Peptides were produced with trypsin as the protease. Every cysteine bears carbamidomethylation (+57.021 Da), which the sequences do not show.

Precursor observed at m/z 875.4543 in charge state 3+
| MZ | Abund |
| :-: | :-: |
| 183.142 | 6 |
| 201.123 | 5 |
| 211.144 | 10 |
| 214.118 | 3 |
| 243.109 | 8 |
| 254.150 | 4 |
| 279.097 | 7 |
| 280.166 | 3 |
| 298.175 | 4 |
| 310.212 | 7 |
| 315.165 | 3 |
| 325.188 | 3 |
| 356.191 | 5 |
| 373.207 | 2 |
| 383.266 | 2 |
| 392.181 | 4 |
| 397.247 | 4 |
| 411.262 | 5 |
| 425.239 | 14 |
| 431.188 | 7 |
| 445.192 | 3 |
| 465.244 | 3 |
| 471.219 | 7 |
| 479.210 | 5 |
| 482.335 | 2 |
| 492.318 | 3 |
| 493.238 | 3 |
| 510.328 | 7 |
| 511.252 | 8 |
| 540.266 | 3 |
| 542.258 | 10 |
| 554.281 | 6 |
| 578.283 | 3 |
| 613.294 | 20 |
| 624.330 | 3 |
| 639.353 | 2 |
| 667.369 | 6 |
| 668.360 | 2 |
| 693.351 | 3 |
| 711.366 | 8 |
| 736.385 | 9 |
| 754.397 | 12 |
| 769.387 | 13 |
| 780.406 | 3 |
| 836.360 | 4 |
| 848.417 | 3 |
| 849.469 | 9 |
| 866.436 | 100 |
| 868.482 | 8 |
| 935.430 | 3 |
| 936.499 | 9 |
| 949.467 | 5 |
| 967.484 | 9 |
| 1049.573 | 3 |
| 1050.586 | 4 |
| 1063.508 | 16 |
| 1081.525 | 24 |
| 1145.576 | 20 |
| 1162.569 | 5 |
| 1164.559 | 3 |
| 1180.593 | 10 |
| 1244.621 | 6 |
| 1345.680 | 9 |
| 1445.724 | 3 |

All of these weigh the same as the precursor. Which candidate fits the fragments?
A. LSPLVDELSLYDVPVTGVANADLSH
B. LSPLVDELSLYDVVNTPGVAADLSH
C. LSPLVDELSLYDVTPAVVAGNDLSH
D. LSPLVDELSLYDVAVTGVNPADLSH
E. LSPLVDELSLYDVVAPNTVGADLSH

Answer: B
The number of matched b and y ions is 11 for A, 16 for B, 10 for C, 11 for D and 12 for E.

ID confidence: 99%
Peak assignments: 243.109 = y2, 356.191 = y3, 471.219 = y4, 542.258 = y5, 613.294 = y6, 769.387 = y8, 866.436 = y9, 967.484 = y10, 1081.525 = y11, 1180.593 = y12, 201.123 = b2, 298.175 = b3, 411.262 = b4, 510.328 = b5, 754.397 = b7, 1345.680 = b12, 949.467 = y10-H2O, 1063.508 = y11-H2O, 280.166 = b3-H2O, 492.318 = b5-H2O, 736.385 = b7-H2O, 849.469 = b8-H2O, 936.499 = b9-H2O, 383.266 = a4, 482.335 = a5, 211.144 = int. PL, 214.118 = int. VN, 254.150 = int. PGV, 279.097 = int. YD, 310.212 = int. PLV, 315.165 = int. VNT, 325.188 = int. PGVA, 392.181 = int. LYD, 397.247 = int. SPLV, 425.239 = int. PLVD, 445.192 = int. DELS, 479.210 = int. SLYD, 511.252 = int. PGVAAD, 554.281 = int. PLVDE, 667.369 = int. PLVDEL